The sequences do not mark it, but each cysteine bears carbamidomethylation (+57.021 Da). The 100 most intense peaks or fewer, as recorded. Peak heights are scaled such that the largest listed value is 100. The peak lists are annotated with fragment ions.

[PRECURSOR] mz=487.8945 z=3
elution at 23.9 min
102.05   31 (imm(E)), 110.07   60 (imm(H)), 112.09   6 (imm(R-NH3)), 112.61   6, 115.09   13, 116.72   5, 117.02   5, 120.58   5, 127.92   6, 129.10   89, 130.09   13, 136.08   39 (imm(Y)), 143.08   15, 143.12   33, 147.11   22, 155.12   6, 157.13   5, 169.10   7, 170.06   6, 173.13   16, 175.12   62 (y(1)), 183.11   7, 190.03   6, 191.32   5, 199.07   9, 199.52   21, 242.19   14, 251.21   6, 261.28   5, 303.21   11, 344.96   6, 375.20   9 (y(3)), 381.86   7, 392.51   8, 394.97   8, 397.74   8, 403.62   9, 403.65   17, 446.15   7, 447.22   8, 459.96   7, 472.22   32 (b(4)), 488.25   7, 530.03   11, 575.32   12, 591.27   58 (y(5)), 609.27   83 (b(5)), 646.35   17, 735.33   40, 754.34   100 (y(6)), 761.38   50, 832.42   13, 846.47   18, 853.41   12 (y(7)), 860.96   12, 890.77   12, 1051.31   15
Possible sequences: {"DRAEHVYSEAER": "confident"}
Calculated mass: 1460.6644 Da | Precursor mass error: -1.9 ppm | Explained intensity: 44% | Backbone bonds with an ion: 6 of 11 | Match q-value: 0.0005 | Neutral mass: 1460.662 Da

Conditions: Organism of origin: Schistosoma mansoni. Enzyme used for proteolysis: trypsin. Measurements were performed with Q Exactive HF as the instrument.